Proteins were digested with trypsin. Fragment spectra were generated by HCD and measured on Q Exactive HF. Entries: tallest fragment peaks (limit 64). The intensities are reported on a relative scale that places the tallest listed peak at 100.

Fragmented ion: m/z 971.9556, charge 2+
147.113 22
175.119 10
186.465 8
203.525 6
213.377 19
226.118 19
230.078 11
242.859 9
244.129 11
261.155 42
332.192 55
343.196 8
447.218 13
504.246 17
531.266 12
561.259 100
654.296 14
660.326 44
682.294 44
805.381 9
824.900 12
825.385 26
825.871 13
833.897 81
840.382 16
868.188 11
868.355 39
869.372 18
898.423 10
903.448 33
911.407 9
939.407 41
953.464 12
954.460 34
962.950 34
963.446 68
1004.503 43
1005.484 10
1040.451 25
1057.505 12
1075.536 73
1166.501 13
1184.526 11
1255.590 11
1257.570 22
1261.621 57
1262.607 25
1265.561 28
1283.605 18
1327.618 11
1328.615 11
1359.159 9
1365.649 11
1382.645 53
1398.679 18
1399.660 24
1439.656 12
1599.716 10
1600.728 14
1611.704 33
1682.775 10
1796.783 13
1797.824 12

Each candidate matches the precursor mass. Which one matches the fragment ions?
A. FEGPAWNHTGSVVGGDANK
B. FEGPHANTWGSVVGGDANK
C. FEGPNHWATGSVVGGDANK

The peptide is FEGPNHWATGSVVGGDANK (C). Number of matched b and y ions: 22 for A, 19 for B and 25 for C.

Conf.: confident
Peak labels: 147.113 [y1] | 230.078 [internal GGD] | 244.129 [y2-NH3] | 261.155 [y2] | 332.192 [y3] | 343.196 [internal GSVV] | 447.218 [y4] | 504.246 [y5] | 561.259 [y6] | 654.296 [a6] | 660.326 [y7] | 682.294 [b6] | 805.381 [y16++] | 824.900 [y17-H2O++] | 825.385 [y17-NH3++] | 833.897 [y17++] | 898.423 [y18++] | 903.448 [y10] | 911.407 [a8] | 939.407 [b8] | 962.950 [parent-H2O++] | 963.446 [parent-NH3++] | 1004.503 [y11] | 1040.451 [b9] | 1075.536 [y12] | 1166.501 [b11-H2O] | 1184.526 [b11] | 1255.590 [a12] | 1261.621 [y13] | 1265.561 [b12-H2O] | 1283.605 [b12] | 1365.649 [b13-NH3] | 1382.645 [b13] | 1398.679 [y14] | 1439.656 [b14] | 1611.704 [b16] | 1682.775 [b17] | 1796.783 [b18]